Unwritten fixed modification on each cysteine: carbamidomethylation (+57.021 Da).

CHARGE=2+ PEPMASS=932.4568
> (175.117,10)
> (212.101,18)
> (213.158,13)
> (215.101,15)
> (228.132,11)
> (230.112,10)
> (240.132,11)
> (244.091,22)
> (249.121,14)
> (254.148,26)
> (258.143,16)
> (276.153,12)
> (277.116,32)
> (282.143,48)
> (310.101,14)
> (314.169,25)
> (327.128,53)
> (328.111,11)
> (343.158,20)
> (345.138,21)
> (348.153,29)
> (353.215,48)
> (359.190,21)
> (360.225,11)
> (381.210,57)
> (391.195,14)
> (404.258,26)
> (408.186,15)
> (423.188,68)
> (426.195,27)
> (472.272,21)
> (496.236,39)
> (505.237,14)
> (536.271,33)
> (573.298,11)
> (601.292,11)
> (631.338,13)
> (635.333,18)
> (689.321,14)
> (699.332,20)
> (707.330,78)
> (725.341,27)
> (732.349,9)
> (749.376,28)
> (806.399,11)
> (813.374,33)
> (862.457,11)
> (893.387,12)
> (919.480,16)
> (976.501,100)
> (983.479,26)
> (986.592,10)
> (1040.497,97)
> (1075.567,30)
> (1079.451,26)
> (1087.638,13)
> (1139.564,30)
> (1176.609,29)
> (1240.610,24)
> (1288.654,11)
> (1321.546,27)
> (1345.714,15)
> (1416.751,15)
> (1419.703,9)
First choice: [-17.0265]-QAVVDQTVGGINYLM[+15.9949]EK
Conf.: 99%
Chemical formula: C81H130N20O28S
Mass error: -5.0 ppm
Intensity explained: 74%
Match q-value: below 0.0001
Protein match: Dihydrolipoyl dehydrogenase (Fjoh_2133, A5FI10)
Position in protein: 89-105
Protein's organism: Flavobacterium johnsoniae
Measured neutral mass: 1862.899 Da
Ion assignments:
* 276.153 = y2
* 423.188 = y3
* 536.271 = y4
* 699.332 = y5
* 813.374 = y6
* 983.479 = y8
* 1040.497 = y9
* 1139.564 = y10
* 1240.610 = y11
* 282.143 = b3
* 381.210 = b4
* 496.236 = b5
* 725.341 = b7
* 258.143 = y2-H2O
* 359.190 = y3-CH4SO
* 472.272 = y4-CH4SO
* 635.333 = y5-CH4SO
* 749.376 = y6-CH4SO
* 862.457 = y7-CH4SO
* 919.480 = y8-CH4SO
* 976.501 = y9-CH4SO
* 1075.567 = y10-CH4SO
* 1176.609 = y11-CH4SO
* 1419.703 = y13-CH4SO
* 707.330 = b7-H2O
* 806.399 = b8-H2O
* 254.148 = a3
* 353.215 = a4
* 212.101 = int QT-H2O
* 215.101 = int VD
* 228.132 = int IN
* 230.112 = int QT
* 244.091 = int DQ
* 314.169 = int VVD
* 327.128 = int DQT-H2O
* 343.158 = int VDQ
* 345.138 = int DQT
* 391.195 = int INY

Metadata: The sample originates from Flavobacterium johnsoniae UW101. Experimental condition: strain: UW101; material: soluble fraction; extract: SDS-PAGE gel bands, trypsin digest. Protease for the digest: trypsin. The experiment used Orbitrap Fusion Lumos as its mass spectrometer.